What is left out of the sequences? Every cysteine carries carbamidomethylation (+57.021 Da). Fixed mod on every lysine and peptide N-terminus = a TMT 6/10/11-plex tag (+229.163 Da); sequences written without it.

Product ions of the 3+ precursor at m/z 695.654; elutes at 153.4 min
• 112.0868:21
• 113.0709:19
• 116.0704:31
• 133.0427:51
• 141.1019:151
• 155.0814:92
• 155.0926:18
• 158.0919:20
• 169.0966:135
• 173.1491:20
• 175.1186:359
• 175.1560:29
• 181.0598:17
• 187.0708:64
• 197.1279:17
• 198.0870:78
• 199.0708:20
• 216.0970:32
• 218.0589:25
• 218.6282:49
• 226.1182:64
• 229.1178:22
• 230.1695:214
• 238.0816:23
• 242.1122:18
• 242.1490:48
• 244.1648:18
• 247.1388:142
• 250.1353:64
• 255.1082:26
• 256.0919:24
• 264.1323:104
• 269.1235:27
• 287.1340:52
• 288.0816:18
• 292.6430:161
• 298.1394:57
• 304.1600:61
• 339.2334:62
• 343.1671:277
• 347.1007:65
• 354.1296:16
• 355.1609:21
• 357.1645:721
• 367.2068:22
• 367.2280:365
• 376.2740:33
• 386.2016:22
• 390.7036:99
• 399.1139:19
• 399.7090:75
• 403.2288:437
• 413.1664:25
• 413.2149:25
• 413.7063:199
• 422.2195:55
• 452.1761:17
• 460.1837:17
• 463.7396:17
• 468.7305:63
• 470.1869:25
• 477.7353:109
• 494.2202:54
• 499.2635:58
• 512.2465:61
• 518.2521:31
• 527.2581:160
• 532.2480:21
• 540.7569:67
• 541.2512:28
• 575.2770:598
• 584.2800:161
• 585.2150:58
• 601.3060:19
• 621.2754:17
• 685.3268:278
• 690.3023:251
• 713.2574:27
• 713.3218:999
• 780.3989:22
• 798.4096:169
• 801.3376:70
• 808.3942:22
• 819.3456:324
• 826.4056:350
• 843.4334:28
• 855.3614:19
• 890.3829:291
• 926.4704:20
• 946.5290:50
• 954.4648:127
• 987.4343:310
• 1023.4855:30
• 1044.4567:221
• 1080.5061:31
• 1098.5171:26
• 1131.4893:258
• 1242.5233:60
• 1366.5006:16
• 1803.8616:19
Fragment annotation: 112.0868 [imm. R-NH3] | 133.0427 [imm. C(cam)] | 141.1019 [int(PA-CO)] | 155.0814 [int(GP)] | 158.0919 [y1-NH3] | 169.0966 [int(PA)] | 175.1186 [y1] | 187.0708 [int(GE)] | 198.0870 [int(QS-H2O)] | 216.0970 [int(QS)] | 218.0589 [int(CG)] | 226.1182 [int(GPA)] | 229.1178 [int(VE)] | 230.1695 [tag ion] | 242.1122 [int(SGP)] | 242.1490 [int(LQ)] | 264.1323 [b2 2+] | 287.1340 [y2-NH3] | 288.0816 [int(DGD)] | 292.6430 [b3 2+] | 298.1394 [int(PAE)] | 304.1600 [y2] | 339.2334 [a1] | 347.1007 [int(CGE)] | 355.1609 [int(GPAE)] | 357.1645 [b4 2+] | 367.2280 [b1] | 386.2016 [y3-NH3] | 403.2288 [y3] | 413.1664 [int(PAED)] | 413.7063 [b5 2+] | 460.1837 [int(CGEL)] | 468.7305 [b6-H2O 2+] | 470.1869 [int(PAEDG)] | 477.7353 [b6 2+] | 494.2202 [y9 2+] | 499.2635 [a2] | 512.2465 [b7-H2O 2+] | 518.2521 [y4] | 527.2581 [b2] | 540.7569 [b8-H2O 2+] | 541.2512 [b8-NH3 2+] | 575.2770 [y5] | 584.2800 [b3] | 585.2150 [int(PAEDGD)] | 621.2754 [y12-H2O 2+] | 685.3268 [a4] | 690.3023 [y6] | 713.3218 [b4] | 798.4096 [a5] | 801.3376 [y7-H2O] | 808.3942 [b5-H2O] | 819.3456 [y7] | 826.4056 [b5] | 890.3829 [y8] | 926.4704 [a6] | 954.4648 [b6] | 987.4343 [y9] | 1023.4855 [b7-H2O] | 1044.4567 [y10] | 1080.5061 [b8-H2O] | 1098.5171 [b8] | 1131.4893 [y11] | 1242.5233 [y12-NH3]
Best hit: HCGELQSGPAEDGDVER 99%
PTMs: only the fixed ones
Calculated monoisotopic mass: 2083.9432 Da
Intensity explained: 87%
Bonds covered: 16 of 16
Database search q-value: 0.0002
Source protein: Uncharacterized protein (CHLRE_04g217914v5, A0A2K3DTF4)
Location: 1049-1065
Species: Chlamydomonas reinhardtii
Observed mass: 2083.940 Da

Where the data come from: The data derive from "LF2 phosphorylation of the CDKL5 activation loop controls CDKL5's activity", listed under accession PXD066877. The sample was taken from Chlamydomonas reinhardtii. Conditions of this sample: method: TMT 6-plex, Q Exactive Plus. The digest was prepared with trypsin. Tandem mass spectra were obtained by HCD.